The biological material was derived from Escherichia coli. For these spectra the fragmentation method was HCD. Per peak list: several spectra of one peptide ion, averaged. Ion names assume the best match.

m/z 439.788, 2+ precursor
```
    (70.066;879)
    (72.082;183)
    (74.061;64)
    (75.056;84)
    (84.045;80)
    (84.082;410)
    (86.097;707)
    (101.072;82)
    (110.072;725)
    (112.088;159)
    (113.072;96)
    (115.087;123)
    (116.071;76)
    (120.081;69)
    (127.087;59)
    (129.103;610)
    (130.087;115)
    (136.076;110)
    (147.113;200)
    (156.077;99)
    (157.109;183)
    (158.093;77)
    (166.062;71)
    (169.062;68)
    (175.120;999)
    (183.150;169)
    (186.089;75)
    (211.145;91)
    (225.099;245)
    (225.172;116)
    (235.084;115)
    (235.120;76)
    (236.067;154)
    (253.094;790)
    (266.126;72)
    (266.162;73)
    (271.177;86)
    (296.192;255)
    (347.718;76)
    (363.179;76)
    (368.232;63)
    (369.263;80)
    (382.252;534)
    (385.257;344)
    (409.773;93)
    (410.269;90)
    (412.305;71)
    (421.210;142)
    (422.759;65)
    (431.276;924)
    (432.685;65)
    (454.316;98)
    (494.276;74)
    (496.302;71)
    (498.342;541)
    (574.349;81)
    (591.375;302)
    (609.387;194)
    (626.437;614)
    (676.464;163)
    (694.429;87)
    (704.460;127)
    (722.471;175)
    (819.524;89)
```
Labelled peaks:
ion	m/z
y1	175.120
y4	496.302
y5	609.387
y6	722.471
b4	454.316
b5	591.375
b5 2+	296.192
b6	704.460
y1-H2O	157.109
y1-NH3	158.093
y2-NH3	271.177
b5-NH3	574.349
a6	676.464
parent-NH3 2+	431.276
imm. L/I	86.097
imm. H	110.072
imm. R-NH3	112.088
ID: RILAHIR - high, 99%
Modified residues: none
Elemental formula: C39H71N15O8
Monoisotopic mass: 877.5610 Da
Share of listed intensity explained: 38%
From protein: S-adenosylmethionine:tRNA ribosyltransferase-isomerase (queA, P0A7F9)
Residues: 90-96
Organism: Escherichia coli
Residues the ladder does not order: none